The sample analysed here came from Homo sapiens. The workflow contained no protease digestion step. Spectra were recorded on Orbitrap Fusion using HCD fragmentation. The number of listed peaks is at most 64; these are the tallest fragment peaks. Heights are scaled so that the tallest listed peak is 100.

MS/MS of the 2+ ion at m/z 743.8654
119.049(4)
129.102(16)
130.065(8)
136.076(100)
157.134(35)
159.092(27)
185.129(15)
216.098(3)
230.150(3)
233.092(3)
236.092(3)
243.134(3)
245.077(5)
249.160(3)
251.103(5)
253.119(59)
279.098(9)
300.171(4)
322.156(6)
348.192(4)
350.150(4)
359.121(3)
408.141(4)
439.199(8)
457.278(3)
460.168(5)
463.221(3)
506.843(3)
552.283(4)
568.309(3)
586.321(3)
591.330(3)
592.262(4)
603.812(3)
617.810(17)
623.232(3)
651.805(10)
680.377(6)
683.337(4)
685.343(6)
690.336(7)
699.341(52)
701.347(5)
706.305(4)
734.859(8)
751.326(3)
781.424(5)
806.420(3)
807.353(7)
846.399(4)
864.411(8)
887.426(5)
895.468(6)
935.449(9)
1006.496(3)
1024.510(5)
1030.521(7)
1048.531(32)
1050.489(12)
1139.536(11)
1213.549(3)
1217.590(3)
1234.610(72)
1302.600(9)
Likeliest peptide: ALYDENTKLWYA
Reliability: very strong
Next best: none in contention
Modifications: none
Monoisotopic mass: 1485.7140 Da
Precursor error: +1.5 ppm
Backbone bonds with an ion: 10 of 11
Protein: Tyrosine-protein kinase JAK1 (JAK1, P23458)
Position in protein: 79-90
Taxon: Homo sapiens
Precursor neutral mass: 1485.716 Da
Residues whose order the peaks leave open: A1-L2
Assignments:
119.049(4) ?
129.102(16) ?
130.065(8) ?
136.076(100) Imm-Y
157.134(35) a2
159.092(27) Imm-W
185.129(15) b2
216.098(3) internal-NT
230.150(3) internal-TK
233.092(3) ?
236.092(3) ?
243.134(3) ?
245.077(5) internal-DE
249.160(3) ?
251.103(5) internal-YD-CO
253.119(59) y2
279.098(9) internal-YD
300.171(4) internal-LW
322.156(6) internal-WY-CO
348.192(4) b3
350.150(4) internal-WY
359.121(3) internal-DEN
408.141(4) internal-YDE
439.199(8) y3
457.278(3) internal-NTKL
460.168(5) internal-DENT
463.221(3) b4
506.843(3) ?
552.283(4) y4
568.309(3) ?
586.321(3) ?
591.330(3) internal-KLWY
592.262(4) b5
603.812(3) ?
617.810(17) b10 2+
623.232(3) ?
651.805(10) y10 2+
680.377(6) y5
683.337(4) ?
685.343(6) ?
690.336(7) b11-H2O 2+
699.341(52) b11 2+
701.347(5) ?
706.305(4) b6
734.859(8) p-H2O 2+
751.326(3) ?
781.424(5) y6
806.420(3) ?
807.353(7) b7
846.399(4) ?
864.411(8) ?
887.426(5) ?
895.468(6) y7
935.449(9) b8
1006.496(3) y8-H2O
1024.510(5) y8
1030.521(7) b9-H2O
1048.531(32) b9
1050.489(12) ?
1139.536(11) y9
1213.549(3) ?
1217.590(3) b10-NH3
1234.610(72) b10
1302.600(9) y10